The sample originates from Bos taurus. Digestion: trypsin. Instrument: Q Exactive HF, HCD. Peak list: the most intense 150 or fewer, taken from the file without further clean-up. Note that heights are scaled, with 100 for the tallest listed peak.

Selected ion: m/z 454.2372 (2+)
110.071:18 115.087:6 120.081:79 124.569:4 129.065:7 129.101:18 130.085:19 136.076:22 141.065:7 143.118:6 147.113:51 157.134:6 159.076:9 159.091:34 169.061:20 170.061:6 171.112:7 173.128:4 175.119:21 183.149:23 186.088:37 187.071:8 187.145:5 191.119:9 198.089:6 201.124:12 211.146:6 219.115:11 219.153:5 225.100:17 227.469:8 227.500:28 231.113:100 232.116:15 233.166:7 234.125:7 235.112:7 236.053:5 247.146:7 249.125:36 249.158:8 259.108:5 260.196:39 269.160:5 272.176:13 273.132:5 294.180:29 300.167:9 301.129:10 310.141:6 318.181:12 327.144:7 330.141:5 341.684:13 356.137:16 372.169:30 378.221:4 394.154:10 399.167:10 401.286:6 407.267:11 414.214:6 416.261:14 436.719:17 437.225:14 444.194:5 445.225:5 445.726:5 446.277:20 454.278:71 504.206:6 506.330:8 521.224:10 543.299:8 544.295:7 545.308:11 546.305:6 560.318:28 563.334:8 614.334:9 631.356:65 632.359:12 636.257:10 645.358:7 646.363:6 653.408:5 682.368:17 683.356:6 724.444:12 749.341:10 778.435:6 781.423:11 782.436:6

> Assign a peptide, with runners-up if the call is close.
EFANWLK
Confidence in the match: high, 99%

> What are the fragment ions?
immonium F	120.081
y1-H2O	129.101
y1-NH3	130.085
y1	147.113
immonium W	159.091
a2	249.125
b2-H2O	259.108
y2	260.196
b3-H2O	330.141
internal ANW	372.169
internal NWL	414.214
b4-H2O	444.194
precursor-H2O++	445.225
precursor-H2O++ isotope	445.726
y3	446.277
y4-NH3	543.299
y4	560.318
y5-NH3	614.334
y5	631.356
y5 isotope	632.359
y6	778.435

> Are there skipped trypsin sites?
Zero.

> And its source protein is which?
Urea transporter 1 (SLC14A1, Q5QF96), residues 39 to 45.